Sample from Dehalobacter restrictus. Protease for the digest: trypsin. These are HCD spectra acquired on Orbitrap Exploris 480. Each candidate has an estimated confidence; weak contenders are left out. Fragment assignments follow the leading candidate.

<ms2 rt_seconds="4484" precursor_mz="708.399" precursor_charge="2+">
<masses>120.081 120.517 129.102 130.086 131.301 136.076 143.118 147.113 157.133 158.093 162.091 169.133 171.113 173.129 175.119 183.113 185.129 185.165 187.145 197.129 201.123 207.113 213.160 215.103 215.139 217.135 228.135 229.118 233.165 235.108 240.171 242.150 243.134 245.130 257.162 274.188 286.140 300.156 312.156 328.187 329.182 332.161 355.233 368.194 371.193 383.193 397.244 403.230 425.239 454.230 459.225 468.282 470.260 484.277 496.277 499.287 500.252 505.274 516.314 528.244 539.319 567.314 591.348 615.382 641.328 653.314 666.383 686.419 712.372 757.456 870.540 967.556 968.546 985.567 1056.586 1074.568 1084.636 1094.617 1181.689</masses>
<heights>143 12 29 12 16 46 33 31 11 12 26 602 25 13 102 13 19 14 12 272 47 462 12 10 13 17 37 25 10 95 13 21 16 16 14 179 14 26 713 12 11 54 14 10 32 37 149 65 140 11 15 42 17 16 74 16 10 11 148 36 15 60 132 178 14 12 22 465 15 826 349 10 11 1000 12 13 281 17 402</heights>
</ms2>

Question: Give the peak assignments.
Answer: y1 +R 175.119; y2 +V 274.188; y3 +E 403.230; y4 +L 516.314; y5 +V 615.382; y6 +A 686.419; y7 +A 757.456; y8 +I 870.540; y9 +D 985.567; y10 +V 1084.636; y11 +P 1181.689; y11^2 591.348; b2 +SF 235.108; b3 +P 332.161; y1-NH3 158.093; y2-NH3 257.162; y4-NH3 499.287; y9-H2O 967.556; y9-NH3 968.546; y9-H2O^2 484.277; b5-H2O 528.244; b6-H2O 641.328; b7-H2O 712.372; a2 207.113; int AV-CO 143.118; int IA-CO 157.133; int PV-CO 169.133; int AV 171.113; int IA 185.129; int VL-CO 185.165; int PV 197.129; int DI-CO 201.123; int VL 213.160; int VD 215.103; int LE-CO 215.139; int FP-CO 217.135; int DI 229.118; int AAV 242.150; int LE 243.134; int FP 245.130; int DIA 300.156; int PVD 312.156; int VDI 328.187; int IAAV 355.233; int DIAA 371.193; int PVDI 425.239; int FPVD 459.225; int PVDIA 496.277; int PVDIAA 567.314; immonium F 120.081

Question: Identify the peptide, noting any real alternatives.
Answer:
- SFPVDIAAVLEVR: confident

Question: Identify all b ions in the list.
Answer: b2 and b3.